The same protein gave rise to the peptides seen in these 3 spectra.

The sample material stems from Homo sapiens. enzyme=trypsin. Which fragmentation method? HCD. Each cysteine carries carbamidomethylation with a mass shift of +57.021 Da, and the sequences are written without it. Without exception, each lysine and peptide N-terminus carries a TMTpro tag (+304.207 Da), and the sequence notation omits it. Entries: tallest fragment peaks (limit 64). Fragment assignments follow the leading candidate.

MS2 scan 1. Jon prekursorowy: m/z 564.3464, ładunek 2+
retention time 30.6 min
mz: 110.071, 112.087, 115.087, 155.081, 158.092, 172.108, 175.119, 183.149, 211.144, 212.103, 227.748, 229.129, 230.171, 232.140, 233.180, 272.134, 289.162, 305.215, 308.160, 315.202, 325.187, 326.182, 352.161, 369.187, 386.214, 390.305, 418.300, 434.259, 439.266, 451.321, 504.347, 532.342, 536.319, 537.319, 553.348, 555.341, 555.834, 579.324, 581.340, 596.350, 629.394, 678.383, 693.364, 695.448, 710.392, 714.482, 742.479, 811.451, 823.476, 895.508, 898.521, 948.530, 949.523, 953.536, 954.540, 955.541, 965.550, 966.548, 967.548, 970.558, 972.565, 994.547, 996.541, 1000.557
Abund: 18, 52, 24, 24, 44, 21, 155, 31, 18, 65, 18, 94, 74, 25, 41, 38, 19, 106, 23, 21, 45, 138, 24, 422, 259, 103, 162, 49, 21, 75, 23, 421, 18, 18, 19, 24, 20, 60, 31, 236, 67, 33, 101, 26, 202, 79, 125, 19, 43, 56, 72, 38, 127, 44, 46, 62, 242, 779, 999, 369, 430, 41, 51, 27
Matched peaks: 175.119 is y1, 232.140 is y2, 289.162 is y3, 386.214 is y4, 596.350 is y6, 710.392 is y7, 418.300 is b1, 532.342 is b2, 629.394 is b3, 742.479 is b4, 158.092 is y1-NH3, 272.134 is y3-NH3, 369.187 is y4-NH3, 579.324 is y6-NH3, 693.364 is y7-NH3, 390.305 is a1, 504.347 is a2, 714.482 is a4, 555.341 is p-H2O²⁺, 555.834 is p-NH3²⁺, 212.103 is internal-PGG, 325.187 is internal-NPL, 112.087 is R-NH3 immonium, 305.215 is intact tag
Best candidate: INPLPGGR (99%)

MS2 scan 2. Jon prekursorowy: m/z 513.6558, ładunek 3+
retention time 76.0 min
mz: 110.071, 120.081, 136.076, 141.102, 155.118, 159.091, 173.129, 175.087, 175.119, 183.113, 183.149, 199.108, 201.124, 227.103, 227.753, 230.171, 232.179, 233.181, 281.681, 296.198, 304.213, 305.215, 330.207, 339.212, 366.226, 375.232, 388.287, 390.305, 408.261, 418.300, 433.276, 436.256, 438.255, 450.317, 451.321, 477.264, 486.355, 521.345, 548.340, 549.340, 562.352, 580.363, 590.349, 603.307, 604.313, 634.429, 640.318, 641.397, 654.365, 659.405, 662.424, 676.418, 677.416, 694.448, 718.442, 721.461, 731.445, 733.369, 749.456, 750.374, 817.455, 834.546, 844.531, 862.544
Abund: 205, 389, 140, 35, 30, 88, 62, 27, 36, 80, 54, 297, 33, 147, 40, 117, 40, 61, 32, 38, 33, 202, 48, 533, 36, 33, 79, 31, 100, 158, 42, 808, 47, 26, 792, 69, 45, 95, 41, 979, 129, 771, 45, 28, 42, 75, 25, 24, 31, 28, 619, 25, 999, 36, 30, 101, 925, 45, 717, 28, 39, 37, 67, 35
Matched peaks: 451.321 is y1, 580.363 is y2, 677.416 is y3, 339.212 is y3²⁺, 436.256 is b1, 549.340 is b2, 662.424 is b3, 749.456 is b4, 862.544 is b5, 562.352 is y2-H2O, 281.681 is y2-H2O²⁺, 659.405 is y3-H2O, 330.207 is y3-H2O²⁺, 731.445 is b4-H2O, 844.531 is b5-H2O, 408.261 is a1, 521.345 is a2, 634.429 is a3, 721.461 is a4, 834.546 is a5, 173.129 is internal-LS-CO, 183.113 is internal-LS-H2O, 199.108 is internal-PE-CO, 201.124 is internal-LS, 227.103 is internal-PE, 305.215 is intact tag
Best candidate: MLLSLPEK (99%)

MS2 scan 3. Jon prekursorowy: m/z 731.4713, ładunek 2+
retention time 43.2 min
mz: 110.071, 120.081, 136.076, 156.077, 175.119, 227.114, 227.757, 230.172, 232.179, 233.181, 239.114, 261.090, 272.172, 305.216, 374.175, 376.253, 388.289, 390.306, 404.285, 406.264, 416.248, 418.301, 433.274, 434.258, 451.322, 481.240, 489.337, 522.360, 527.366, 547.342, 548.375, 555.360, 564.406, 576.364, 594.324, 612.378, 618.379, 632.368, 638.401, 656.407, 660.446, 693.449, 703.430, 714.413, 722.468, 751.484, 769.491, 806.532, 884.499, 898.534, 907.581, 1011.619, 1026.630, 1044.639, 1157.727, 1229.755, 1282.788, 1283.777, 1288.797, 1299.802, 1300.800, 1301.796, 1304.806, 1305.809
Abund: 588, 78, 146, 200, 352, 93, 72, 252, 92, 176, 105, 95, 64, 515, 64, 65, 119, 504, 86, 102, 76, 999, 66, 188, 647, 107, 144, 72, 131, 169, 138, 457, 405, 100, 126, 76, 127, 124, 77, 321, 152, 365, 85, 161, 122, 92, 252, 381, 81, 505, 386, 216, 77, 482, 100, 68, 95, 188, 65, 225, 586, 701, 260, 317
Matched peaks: 451.322 is y1, 564.406 is y2, 693.449 is y3, 806.532 is y4, 907.581 is y5, 1044.639 is y6, 418.301 is b1, 555.360 is b2, 656.407 is b3, 769.491 is b4, 898.534 is b5, 1011.619 is b6, 1026.630 is y6-H2O, 638.401 is b3-H2O, 751.484 is b4-H2O, 390.306 is a1, 527.366 is a2, 722.468 is p-H2O²⁺, 239.114 is internal-HT, 481.240 is internal-HTLE, 110.071 is H immonium, 305.216 is intact tag
Best candidate: IHTLELK (98%)

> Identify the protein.
Cell cycle and apoptosis regulator protein 2 (CCAR2, Q8N163).

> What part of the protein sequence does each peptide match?
INPLPGGR (9-16), MLLSLPEK (559-566), IHTLELK (833-839).

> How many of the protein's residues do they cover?
The peptides include 23 of the 923 residues of the protein (2%).